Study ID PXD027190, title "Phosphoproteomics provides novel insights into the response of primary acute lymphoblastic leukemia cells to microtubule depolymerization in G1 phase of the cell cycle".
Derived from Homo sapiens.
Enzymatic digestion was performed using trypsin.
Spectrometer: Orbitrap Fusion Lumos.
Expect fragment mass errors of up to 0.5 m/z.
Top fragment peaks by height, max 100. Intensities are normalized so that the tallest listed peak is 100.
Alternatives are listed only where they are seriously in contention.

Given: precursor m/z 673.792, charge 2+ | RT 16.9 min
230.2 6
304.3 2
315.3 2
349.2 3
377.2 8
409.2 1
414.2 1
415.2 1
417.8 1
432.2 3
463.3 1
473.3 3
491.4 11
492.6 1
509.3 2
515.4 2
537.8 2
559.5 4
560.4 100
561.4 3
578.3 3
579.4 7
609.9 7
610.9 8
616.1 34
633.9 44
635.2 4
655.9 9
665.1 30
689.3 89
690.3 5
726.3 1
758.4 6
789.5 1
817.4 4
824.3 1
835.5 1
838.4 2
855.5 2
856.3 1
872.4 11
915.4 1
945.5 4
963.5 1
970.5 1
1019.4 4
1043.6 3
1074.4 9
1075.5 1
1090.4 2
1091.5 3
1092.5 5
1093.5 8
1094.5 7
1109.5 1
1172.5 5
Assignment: (+229.16)-FNS(+79.97)PC(+57.02)QER [0.99]
Matched intensity: 61% | Protein: Inactive histone-lysine N-methyltransferase 2E (KMT2E, Q8IZD2) | Position in protein: 835-842 | Protein's organism: Homo sapiens
Assigned peaks: 560.4 is b3-H3PO4; 689.3 is y5; 665.1 is p-H2O²⁺; 491.4 is b2; 872.4 is y7-H3PO4; 1074.4 is b7-H3PO4; 377.2 is b1; 758.4 is y6-H3PO4; 690.3 is y5 iso1; 1172.5 is b7; 945.5 is b6-H3PO4; 817.4 is b5-H3PO4; 349.2 is a1; 432.2 is y3; 1043.6 is b6; 473.3 is b2-H2O; 561.4 is b3-H3PO4 iso1; 1075.5 is b7-H3PO4 iso1